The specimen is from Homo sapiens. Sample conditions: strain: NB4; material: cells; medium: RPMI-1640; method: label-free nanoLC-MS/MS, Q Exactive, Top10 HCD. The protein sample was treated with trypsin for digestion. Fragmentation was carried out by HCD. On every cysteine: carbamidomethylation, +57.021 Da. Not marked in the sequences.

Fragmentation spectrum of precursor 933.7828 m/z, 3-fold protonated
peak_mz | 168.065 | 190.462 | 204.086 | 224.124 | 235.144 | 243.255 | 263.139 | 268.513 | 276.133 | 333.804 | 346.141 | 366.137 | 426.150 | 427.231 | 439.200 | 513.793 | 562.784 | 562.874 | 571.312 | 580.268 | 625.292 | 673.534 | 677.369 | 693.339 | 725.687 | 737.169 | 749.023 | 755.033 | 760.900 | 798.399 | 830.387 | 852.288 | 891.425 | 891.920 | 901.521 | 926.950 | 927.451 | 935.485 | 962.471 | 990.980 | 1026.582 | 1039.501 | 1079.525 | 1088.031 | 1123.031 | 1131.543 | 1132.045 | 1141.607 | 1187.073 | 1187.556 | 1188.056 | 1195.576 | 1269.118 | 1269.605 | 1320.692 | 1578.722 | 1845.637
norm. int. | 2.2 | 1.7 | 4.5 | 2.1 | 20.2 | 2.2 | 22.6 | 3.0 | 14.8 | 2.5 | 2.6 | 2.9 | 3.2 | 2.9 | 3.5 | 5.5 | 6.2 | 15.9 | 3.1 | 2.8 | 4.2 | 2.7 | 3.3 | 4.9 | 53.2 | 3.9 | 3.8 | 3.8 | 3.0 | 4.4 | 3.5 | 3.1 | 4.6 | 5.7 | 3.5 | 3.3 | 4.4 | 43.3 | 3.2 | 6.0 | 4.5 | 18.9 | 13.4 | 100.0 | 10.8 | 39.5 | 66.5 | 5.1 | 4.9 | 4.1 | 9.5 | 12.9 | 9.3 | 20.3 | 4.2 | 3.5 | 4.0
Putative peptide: VYFQSPPGAAGEGPGGADDEGPVRRQGK
Probability correct: 0.90
PTMs: none; Molecular formula: C120H183N37O41; Monoisotopic mass: 2798.3372 Da; Precursor mass error: -3.8 ppm; Bonds covered: 12 of 27; Source protein: Protein phosphatase 1 regulatory subunit 14B (PPP1R14B, Q96C90); Measured neutral mass: 2798.327 Da
Fragment assignments:
1026.582,y9
513.793,y9++
1141.607,y10
571.312,y10++
798.399,y16++
891.425,y18++
926.950,y19++
962.471,y20++
990.980,y21++
1039.501,y22++
1088.031,y23++
1131.543,y24++
1195.576,y25++
1269.118,y26++
263.139,b2
625.292,b5
1079.525,y23-NH3++
1123.031,y24-NH3++
1187.073,y25-NH3++
235.144,a2
276.133,internal FQ
439.200,internal YFQ
891.920,y18++ isotope
927.451,y19++ isotope
1132.045,y24++ isotope